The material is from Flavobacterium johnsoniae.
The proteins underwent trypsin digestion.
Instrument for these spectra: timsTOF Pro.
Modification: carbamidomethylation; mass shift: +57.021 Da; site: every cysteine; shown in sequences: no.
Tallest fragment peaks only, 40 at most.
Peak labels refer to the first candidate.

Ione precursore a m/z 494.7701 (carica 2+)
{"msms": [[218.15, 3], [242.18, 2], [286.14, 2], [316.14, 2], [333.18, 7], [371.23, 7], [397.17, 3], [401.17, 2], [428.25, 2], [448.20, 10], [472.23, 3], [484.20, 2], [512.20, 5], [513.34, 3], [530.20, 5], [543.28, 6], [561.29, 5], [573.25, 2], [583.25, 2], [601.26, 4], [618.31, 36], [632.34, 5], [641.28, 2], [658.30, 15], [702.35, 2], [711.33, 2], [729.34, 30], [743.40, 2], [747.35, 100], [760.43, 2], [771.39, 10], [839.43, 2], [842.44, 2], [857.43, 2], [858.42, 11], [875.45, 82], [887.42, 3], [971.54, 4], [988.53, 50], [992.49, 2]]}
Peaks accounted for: 747.35 -> y7, 875.45 -> y8, 988.53 -> precursor, 618.31 -> y6, 729.34 -> y7-H2O, 858.42 -> y8-NH3, 771.39 -> b7, 448.20 -> y4, 371.23 -> b3, 333.18 -> y3, 543.28 -> y5-H2O, 561.29 -> y5, 218.15 -> y2, 401.17 -> internal GIDD, 286.14 -> internal GID, 242.18 -> b2, 428.25 -> b4, 743.40 -> a7, 857.43 -> y8-H2O
Interpretation: IKEGIDDAK
Probability correct: 99%
Mods: none
Formula: C42H73N11O16
Explained intensity: 84%
Cleavages seen: 7 of 8
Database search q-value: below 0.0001